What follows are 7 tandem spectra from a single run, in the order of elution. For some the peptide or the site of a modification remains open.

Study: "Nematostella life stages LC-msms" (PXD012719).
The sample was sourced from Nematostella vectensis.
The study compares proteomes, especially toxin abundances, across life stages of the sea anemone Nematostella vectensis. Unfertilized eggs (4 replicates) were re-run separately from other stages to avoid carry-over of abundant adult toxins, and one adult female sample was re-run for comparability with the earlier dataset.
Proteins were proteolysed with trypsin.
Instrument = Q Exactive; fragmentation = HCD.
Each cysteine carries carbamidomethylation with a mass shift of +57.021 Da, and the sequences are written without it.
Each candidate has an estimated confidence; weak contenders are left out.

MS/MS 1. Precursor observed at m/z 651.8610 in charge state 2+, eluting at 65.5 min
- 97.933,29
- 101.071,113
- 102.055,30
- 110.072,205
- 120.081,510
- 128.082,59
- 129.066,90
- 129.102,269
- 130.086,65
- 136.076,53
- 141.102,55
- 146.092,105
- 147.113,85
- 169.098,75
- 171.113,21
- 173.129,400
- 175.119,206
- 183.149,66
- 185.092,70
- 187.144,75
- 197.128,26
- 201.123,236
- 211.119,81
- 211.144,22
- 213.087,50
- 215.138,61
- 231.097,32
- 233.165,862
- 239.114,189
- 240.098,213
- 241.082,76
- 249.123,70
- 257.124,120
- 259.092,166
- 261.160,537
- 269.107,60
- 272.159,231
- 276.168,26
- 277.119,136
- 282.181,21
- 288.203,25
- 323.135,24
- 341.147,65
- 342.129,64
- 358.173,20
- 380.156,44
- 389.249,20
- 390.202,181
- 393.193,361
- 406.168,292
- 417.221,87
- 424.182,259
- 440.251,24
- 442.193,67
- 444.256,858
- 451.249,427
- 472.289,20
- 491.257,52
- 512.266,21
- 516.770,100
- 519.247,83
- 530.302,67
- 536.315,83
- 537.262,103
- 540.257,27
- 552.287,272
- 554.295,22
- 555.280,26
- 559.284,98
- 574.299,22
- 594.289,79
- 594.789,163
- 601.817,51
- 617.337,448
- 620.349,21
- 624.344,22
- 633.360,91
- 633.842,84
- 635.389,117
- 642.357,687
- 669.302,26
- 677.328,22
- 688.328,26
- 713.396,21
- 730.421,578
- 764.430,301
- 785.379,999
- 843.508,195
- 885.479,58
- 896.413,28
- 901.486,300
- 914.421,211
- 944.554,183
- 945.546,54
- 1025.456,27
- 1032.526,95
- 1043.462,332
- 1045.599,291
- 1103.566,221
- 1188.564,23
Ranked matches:
* QQTTIISLNQR with an M+1 precursor, probability 0.99
Modifications: none; Residues the ladder does not order: N9-Q10
Peak assignments:
mz,ion
175.119,y1 +R
417.221,y3 +NQ
530.302,y4 +L
617.337,y5 +S
730.421,y6 +I
843.508,y7 +I
944.554,y8 +T
1045.599,y9 +T
257.124,b2 +QQ
358.173,b3 +T
713.396,y6-NH3
239.114,b2-H2O
240.098,b2-NH3
341.147,b3-NH3
442.193,b4-NH3
554.295,b5-H2O
555.280,b5-NH3
101.071,a1
642.357,prec-H2O(2+)

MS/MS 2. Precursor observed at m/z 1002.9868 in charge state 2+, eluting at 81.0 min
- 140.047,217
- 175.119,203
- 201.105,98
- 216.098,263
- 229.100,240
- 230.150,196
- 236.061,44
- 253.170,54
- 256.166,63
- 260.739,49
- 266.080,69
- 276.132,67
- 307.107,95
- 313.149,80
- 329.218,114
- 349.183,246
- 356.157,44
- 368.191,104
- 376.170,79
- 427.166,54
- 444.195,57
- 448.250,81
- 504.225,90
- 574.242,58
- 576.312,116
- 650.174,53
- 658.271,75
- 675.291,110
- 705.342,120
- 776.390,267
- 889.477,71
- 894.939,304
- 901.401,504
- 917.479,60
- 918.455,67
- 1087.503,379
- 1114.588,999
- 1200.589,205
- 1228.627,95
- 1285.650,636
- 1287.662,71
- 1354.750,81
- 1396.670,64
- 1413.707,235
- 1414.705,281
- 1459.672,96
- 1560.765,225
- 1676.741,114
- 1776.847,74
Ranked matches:
* TKVTDCVISVPSYYTDR with an M+1 precursor, probability 0.98
Modifications: only the fixed ones; Residues the ladder does not order: T1-K2, T4-D5, C6-V7, S9-V10, P11-S12, Y13-D16
Peak assignments:
mz,ion
175.119,y1 +R
901.401,y7
1087.503,y9 +SV
1200.589,y10 +I
1459.672,y12 +CV
230.150,b2 +TK
329.218,b3 +V
917.479,b8
1287.662,b12
Probable co-eluting peptide: TNPMFQGNPQLAEQVSSR, charge 2, m/z 1002.48; its peaks: b2 216.098, b3 313.149, y3 349.183, y4 448.250, y5 576.312, y7 776.390, y8 889.477, y10 1114.588, y11 1228.627, y12 1285.650, y13 1413.707

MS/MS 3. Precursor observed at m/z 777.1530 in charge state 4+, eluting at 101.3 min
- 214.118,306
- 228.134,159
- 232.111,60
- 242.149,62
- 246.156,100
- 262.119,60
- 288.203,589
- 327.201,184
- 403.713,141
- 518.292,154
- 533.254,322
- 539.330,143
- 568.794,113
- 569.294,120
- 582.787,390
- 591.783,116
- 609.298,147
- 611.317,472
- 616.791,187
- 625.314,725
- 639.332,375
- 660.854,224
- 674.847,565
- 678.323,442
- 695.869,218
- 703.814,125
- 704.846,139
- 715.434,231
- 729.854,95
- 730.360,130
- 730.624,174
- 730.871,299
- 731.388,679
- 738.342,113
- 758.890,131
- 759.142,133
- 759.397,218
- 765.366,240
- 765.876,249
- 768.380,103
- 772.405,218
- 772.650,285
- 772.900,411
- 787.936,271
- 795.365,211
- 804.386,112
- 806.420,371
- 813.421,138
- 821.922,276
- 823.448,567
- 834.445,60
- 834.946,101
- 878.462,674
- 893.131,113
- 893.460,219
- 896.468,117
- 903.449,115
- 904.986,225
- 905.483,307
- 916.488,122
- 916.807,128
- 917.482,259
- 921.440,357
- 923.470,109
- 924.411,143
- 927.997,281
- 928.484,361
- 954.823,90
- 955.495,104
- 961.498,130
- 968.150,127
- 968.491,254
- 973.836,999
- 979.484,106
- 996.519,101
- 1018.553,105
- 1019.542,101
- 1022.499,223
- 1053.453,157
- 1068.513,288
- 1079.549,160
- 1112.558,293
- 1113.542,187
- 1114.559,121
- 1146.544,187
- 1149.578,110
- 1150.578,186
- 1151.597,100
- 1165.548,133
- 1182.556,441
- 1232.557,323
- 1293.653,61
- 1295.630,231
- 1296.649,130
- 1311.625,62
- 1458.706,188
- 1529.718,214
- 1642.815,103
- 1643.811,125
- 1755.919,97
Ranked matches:
* AIGNAGLRACQHVILAYLNFDKCTELR with an M+2 precursor, probability 0.99
Modifications: only the fixed ones; Residues the ladder does not order: G6-Q11, L26-R27
Peak assignments:
mz,ion
288.203,y2 +LR
518.292,y4 +TE
678.323,y5 +C
806.420,y6 +K
403.713,y6(2+)
921.440,y7 +D
1068.513,y8 +F
1182.556,y9 +N
591.783,y9(2+)
1295.630,y10 +L
1458.706,y11 +Y
729.854,y11(2+)
1529.718,y12 +A
765.366,y12(2+)
1642.815,y13 +L
821.922,y13(2+)
1755.919,y14 +I
878.462,y14(2+)
927.997,y15(2+) +V
996.519,y16(2+) +H
893.131,y22(3+)
916.807,y23(3+) +A
954.823,y24(3+) +N
973.836,y25(3+) +G
730.624,y25(4+)
758.890,y26(4+) +I
242.149,b3 +AIG
1112.558,b11
625.314,b12(2+) +H
674.847,b13(2+) +V
731.388,b14(2+) +I
787.936,b15(2+) +L
823.448,b16(2+) +A
904.986,b17(2+) +Y
1018.553,b19(2+) +LN
1149.578,b21(2+) +FD
1293.653,b23(2+) +KC
896.468,b24(3+) +T
903.449,y7-H2O
1165.548,y9-NH3
582.787,y9-H2O(2+)
616.791,b12-NH3(2+)
772.405,prec-NH3(4+)
228.134,int(LN)
262.119,int(NF)
730.360,y11(2+)+i
730.871,y25(4+)+i
759.142,y26(4+)+i
759.397,y26(4+)+2i
772.650,prec-NH3(4+)+i
772.900,prec-NH3(4+)+2i
893.460,y22(3+)+i
905.483,b17(2+)+i
1643.811,y13+i

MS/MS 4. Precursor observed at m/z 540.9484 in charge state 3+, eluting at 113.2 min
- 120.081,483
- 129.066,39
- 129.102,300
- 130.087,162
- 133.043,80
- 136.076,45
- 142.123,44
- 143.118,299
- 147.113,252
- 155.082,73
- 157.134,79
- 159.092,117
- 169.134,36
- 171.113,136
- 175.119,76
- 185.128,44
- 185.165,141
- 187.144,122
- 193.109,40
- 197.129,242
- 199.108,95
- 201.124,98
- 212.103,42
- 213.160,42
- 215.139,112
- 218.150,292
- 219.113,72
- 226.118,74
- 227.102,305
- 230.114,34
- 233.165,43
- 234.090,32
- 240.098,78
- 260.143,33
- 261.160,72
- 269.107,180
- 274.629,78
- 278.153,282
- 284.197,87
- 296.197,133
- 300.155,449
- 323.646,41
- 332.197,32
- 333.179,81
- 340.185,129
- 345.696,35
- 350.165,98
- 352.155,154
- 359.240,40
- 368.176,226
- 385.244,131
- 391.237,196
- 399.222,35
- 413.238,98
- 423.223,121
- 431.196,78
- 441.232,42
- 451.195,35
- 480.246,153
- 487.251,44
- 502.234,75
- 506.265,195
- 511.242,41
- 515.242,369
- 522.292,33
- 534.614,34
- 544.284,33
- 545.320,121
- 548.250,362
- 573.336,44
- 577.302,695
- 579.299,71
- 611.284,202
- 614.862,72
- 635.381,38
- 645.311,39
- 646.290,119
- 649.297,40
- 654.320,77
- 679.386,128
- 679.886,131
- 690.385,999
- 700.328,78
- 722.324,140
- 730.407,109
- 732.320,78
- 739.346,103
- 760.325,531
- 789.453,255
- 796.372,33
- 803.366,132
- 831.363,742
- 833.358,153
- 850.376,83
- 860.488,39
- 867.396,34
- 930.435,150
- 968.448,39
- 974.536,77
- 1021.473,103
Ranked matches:
* HMVFMGGAVLADIMK with an M+1 precursor, probability 0.90
Modifications: none; Residues the ladder does not order: H1-M2
Peak assignments:
mz,ion
147.113,y1 +K
278.153,y2 +M
391.237,y3 +I
506.265,y4 +D
577.302,y5 +A
690.385,y6 +L
345.696,y6(2+)
789.453,y7 +V
860.488,y8 +A
974.536,y10 +GG
269.107,b2 +HM
368.176,b3 +V
515.242,b4 +F
646.290,b5 +M
323.646,b5(2+)
352.155,b6(2+) +G
760.325,b7 +G
831.363,b8 +A
930.435,b9 +V
129.102,y1-H2O
130.087,y1-NH3
260.143,y2-H2O
544.284,y11-H2O(2+)
350.165,b3-H2O
340.185,a3
487.251,a4
803.366,a8
129.066,int(GA)
143.118,int(AV-CO)
157.134,int(LA-CO)
171.113,int(AV)
185.128,int(LA)
185.165,int(VL-CO)
213.160,int(VL)
284.197,int(AVL)
300.155,int(LAD)
399.222,int(VLAD)
413.238,int(LADI)
431.196,int(ADIM)
120.081,Imm-F

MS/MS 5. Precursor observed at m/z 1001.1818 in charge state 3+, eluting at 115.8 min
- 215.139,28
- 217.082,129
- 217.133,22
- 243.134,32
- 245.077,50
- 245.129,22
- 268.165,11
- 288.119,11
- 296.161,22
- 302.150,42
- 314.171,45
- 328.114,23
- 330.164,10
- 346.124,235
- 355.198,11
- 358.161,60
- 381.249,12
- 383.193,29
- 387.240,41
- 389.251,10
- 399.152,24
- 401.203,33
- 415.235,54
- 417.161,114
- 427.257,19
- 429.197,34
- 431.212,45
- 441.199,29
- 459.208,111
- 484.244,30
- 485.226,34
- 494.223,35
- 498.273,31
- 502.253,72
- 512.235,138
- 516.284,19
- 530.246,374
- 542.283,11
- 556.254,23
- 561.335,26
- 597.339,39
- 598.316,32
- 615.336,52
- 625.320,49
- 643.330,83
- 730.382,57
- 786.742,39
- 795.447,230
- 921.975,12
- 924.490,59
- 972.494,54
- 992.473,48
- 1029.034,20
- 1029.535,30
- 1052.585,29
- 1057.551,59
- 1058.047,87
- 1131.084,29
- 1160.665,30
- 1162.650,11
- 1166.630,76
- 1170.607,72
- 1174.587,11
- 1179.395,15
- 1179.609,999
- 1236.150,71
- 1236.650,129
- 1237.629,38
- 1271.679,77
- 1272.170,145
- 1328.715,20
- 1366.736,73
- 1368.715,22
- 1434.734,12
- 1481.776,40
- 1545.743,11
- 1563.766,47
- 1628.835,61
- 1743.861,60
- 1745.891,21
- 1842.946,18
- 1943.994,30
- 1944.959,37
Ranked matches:
* TDEIAIPFGITVDFDTVNKEPHTATLR with an M+1 precursor, probability 0.99
Modifications: none; Residues the ladder does not order: T1-D2, F8-G9, T16-V17, P21-H22, T23-A24, T25-R27
Peak assignments:
mz,ion
389.251,y3 +TLR
561.335,y5 +TA
795.447,y7 +PH
924.490,y8 +E
1052.585,y9 +K
1166.630,y10 +N
1366.736,y12 +TV
1481.776,y13 +D
1628.835,y14 +F
1743.861,y15 +D
1842.946,y16 +V
921.975,y16(2+)
1943.994,y17 +T
972.494,y17(2+)
1029.034,y18(2+) +I
1131.084,y20(2+) +FG
1179.609,y21(2+) +P
1236.150,y22(2+) +I
1271.679,y23(2+) +A
217.082,b2 +TD
346.124,b3 +E
459.208,b4 +I
530.246,b5 +A
643.330,b6 +I
1057.551,b10
1170.607,y21-H2O(2+)
328.114,b3-H2O
441.199,b4-H2O
512.235,b5-H2O
625.320,b6-H2O
431.212,a4
502.253,a5
615.336,a6
215.139,int(IT)
217.133,int(PF-CO)
243.134,int(EI)
245.077,int(DE)
245.129,int(PF)
296.161,int(EIA-H2O)
302.150,int(PFG)
314.171,int(EIA)
355.198,int(KEP)
358.161,int(DEI)
415.235,int(IPFG)
427.257,int(EIAI)
429.197,int(DEIA)
516.284,int(PFGIT)
1029.535,y18(2+)+i
1236.650,y22(2+)+i
1272.170,y23(2+)+i

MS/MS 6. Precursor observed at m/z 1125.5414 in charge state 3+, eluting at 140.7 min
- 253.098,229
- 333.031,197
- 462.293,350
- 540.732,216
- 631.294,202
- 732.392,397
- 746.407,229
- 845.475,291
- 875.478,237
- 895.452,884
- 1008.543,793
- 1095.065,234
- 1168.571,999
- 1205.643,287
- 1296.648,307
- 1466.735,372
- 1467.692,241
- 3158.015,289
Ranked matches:
* GTPGLTGLANLGNTCFMNSGLQCLSNTMTLTK with an M+2 precursor, probability 0.55
* other, probability 0.45
Peak assignments:
mz,ion
462.293,y4
895.452,y8
1008.543,y9 +L
1168.571,y10 +C
1466.735,y13 +GLQ

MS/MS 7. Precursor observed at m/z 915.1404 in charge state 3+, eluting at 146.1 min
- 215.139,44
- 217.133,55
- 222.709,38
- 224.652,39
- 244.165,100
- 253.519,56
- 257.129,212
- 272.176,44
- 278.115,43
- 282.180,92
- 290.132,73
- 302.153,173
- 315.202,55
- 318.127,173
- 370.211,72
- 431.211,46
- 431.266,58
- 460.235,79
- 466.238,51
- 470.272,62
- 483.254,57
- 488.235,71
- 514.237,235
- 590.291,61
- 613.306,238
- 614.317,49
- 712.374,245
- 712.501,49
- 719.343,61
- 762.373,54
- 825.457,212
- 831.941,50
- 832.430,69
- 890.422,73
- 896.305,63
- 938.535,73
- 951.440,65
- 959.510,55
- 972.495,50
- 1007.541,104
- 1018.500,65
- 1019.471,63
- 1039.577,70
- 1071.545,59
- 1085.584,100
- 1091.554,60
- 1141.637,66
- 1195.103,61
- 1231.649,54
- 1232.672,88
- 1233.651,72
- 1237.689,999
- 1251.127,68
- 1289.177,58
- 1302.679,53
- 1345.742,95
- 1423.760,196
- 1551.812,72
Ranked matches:
* AVMWLEGYLQQWPTTILVVSHDR with an M+1 precursor, probability 0.99
Modifications: none; Residues the ladder does not order: A1-M3, E6-Q10, P13-T14, S20-R23
Peak assignments:
mz,ion
514.237,y4
613.306,y5 +V
712.374,y6 +V
825.457,y7 +L
938.535,y8 +I
1039.577,y9 +T
1237.689,y11 +PT
1423.760,y12 +W
1551.812,y13 +Q
1071.545,y18(2+)
302.153,b3 +AVM
488.235,b4 +W
831.941,y14-NH3(2+)
460.235,a4
215.139,int(TI)
290.132,int(MW-CO)
318.127,int(MW)
370.211,int(LQQ)
431.211,int(MWL)